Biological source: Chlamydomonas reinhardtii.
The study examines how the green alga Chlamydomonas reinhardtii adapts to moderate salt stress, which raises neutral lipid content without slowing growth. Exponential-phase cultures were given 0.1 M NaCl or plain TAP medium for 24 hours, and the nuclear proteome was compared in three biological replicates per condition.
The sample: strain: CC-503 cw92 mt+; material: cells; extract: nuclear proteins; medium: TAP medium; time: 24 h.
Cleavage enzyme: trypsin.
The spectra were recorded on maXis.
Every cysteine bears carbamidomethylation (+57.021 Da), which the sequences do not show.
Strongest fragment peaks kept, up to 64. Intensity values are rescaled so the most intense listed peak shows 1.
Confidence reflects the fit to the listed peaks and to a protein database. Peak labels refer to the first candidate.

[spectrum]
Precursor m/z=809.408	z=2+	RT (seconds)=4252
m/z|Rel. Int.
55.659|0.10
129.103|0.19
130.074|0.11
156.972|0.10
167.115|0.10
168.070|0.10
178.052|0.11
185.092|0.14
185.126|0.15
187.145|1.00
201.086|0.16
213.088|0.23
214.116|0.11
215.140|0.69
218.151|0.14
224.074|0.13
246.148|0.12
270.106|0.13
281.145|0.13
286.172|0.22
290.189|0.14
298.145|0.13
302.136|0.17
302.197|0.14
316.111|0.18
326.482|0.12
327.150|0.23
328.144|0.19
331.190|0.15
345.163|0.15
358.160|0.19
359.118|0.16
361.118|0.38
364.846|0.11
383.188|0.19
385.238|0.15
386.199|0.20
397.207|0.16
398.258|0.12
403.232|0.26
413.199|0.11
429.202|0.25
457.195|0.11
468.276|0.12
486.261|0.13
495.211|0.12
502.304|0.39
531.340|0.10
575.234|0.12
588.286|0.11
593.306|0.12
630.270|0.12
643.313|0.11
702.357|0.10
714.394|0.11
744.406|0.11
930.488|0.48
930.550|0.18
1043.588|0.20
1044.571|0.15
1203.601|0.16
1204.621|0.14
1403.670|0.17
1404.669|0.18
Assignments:
ion	m/z
y1-H2O	129.103
a2	187.145
b2	215.140
y2	218.151
b3	286.172
int(CLA)	345.163
int(DEL)	358.160
int(AEC)	361.118
y4-NH3	386.199
b4-H2O	397.207
y4	403.232
int(LADE)	429.202
y5	502.304
y11-H2O++	593.306
y13++	702.357
y9	930.488
y10	1043.588
y11	1203.601
y13	1403.670
y13 M+1	1404.669
Peptide: TIAECLADELVNAAK (confidence 0.99)
PTMs: only the fixed ones
Molecular formula: C68H116N18O25S
Calculated mass: 1616.8080 Da
Share of listed intensity explained: 49%
Backbone bonds with an ion: 8 of 14
Precursor neutral mass: 1616.801 Da
Order taken from the database: T1-I2, A7-L10, N12-A13, A14-K15